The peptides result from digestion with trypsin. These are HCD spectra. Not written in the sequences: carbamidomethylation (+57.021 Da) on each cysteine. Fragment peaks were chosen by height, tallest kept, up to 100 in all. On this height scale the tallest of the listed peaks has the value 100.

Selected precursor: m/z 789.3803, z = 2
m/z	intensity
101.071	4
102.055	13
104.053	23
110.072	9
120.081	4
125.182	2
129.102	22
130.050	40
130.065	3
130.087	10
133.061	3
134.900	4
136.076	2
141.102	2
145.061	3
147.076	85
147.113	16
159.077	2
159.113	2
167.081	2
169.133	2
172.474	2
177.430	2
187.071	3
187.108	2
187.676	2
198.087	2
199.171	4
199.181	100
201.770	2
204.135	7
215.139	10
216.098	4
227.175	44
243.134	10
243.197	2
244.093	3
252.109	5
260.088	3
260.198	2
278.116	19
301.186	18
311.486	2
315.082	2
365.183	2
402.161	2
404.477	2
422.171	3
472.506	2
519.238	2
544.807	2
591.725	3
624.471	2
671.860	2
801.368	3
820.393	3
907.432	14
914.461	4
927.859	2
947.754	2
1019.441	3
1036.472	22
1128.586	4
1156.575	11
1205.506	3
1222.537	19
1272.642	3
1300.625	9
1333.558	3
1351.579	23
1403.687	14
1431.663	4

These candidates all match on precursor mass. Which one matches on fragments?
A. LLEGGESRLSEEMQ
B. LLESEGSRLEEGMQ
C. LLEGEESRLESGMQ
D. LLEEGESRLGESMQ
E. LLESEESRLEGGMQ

Option C.

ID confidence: 0.99
Peak assignments: 101.071 imm. Q, 102.055 imm. E, 104.053 imm. M, 130.050 y1-NH3, 145.061 int(SG), 147.076 y1, 159.077 int(EG-CO), 187.071 int(EG), 199.181 a2, 215.139 int(LE-CO), 227.175 b2, 243.134 int(LE), 278.116 y2, 422.171 y4, 820.393 y7, 907.432 y8, 914.461 b8, 1019.441 y9-NH3, 1036.472 y9, 1128.586 a10, 1156.575 b10, 1205.506 y11-NH3, 1222.537 y11, 1272.642 a12, 1300.625 b12, 1333.558 y12-H2O, 1351.579 y12, 1403.687 a13, 1431.663 b13